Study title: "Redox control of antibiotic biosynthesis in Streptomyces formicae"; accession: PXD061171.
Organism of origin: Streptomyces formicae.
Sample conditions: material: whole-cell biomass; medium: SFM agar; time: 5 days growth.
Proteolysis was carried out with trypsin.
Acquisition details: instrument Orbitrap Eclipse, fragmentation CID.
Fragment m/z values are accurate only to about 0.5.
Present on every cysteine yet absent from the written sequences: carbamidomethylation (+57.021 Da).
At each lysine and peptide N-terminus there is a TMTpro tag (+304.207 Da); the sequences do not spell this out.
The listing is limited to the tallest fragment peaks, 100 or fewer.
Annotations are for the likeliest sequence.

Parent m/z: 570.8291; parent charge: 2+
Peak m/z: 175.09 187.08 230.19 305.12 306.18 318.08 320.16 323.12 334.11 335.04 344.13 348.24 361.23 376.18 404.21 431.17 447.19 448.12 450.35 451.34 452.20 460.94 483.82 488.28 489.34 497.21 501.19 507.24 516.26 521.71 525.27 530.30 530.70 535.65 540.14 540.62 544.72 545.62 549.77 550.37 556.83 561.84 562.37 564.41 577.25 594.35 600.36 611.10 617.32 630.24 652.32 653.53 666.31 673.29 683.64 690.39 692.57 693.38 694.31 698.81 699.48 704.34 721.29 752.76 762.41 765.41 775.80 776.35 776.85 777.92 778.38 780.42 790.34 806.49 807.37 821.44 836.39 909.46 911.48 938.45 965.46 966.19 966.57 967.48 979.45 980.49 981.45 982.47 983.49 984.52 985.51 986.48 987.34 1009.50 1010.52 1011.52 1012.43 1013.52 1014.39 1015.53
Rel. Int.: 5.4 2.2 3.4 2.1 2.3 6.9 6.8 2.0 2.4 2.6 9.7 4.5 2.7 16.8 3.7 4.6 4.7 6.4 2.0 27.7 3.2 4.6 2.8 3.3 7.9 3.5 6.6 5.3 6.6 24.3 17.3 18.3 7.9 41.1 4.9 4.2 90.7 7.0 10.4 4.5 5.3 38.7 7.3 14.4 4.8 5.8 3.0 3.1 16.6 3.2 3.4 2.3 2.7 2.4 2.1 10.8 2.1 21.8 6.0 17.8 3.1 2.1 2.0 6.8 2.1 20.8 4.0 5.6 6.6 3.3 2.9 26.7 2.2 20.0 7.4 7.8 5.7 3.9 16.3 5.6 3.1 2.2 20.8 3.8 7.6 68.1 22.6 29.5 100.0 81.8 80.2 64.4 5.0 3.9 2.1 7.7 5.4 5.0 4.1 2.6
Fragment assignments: 175.09 -> y1 | 335.04 -> y2 | 448.12 -> y3 | 765.41 -> y6 | 376.18 -> b1 | 447.19 -> b2 | 594.35 -> b3 | 693.38 -> b4 | 806.49 -> b5 | 966.57 -> b6 | 318.08 -> y2-NH3 | 431.17 -> y3-NH3 | 530.30 -> y4-NH3 | 348.24 -> a1 | 561.84 -> prec-H2O(2+) | 807.37 -> b5 M+1 | 967.48 -> b6 M+1
Best hit: AAFVLCR
ID confidence: 90%
Mods: only the fixed ones | Elemental formula: C45[13C]7H86N12[15N]2O12S | Theoretical neutral mass: 1139.6446 Da | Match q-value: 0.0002 | Source protein: Uncharacterized protein (KY5_1008, A0A291Q3F3) | Protein positions: 154-160 | Taxon: Streptomyces formicae | Observed mass: 1139.644 Da